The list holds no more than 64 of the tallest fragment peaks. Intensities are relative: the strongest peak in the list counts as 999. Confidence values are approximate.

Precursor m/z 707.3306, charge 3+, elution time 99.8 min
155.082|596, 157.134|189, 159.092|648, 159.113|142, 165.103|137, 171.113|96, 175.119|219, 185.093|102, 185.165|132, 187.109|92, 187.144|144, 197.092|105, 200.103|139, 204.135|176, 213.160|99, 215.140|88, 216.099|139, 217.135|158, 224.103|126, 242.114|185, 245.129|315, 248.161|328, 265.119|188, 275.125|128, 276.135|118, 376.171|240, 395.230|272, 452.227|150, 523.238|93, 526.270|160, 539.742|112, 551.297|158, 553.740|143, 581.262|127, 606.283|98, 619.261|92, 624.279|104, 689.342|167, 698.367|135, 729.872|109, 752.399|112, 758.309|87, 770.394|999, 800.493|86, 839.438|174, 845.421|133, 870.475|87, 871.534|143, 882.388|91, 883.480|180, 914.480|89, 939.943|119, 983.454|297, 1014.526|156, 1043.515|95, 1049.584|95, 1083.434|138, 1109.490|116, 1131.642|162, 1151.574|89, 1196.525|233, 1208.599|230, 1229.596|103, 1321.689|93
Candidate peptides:
* GPSSDSMHLGHMIPFMFTK - 0.99
Modifications: none
Chemical formula: C94H142N24O26S3
Intensity explained: 41%
Bond coverage: 12 of 18
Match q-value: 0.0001
Species: Bombyx mori
Residues whose order the peaks leave open: G1-P2, S4-M7, P14-F15, T18-K19
Assignments:
- y2, 248.161
- y3, 395.230
- y4, 526.270
- y6, 770.394
- y7, 883.480
- y8, 1014.526
- y9, 1151.574
- y10, 1208.599
- y11, 1321.689
- y12++, 729.872
- y16++, 939.943
- y17++, 983.454
- b2, 155.082
- b3, 242.114
- b11++, 553.740
- b12++, 619.261
- b3-H2O, 224.103
- internal-PFM, 376.171
- internal-PFMF, 523.238

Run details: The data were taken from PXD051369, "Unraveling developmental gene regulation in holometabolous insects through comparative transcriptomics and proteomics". This sample is of Bombyx mori origin. Experimental condition: material: whole animal; time: egg, freshly laid (white); stage: egg. Peptides were generated by digestion with trypsin. Fragment spectra were generated by HCD and measured on Orbitrap Exploris 480.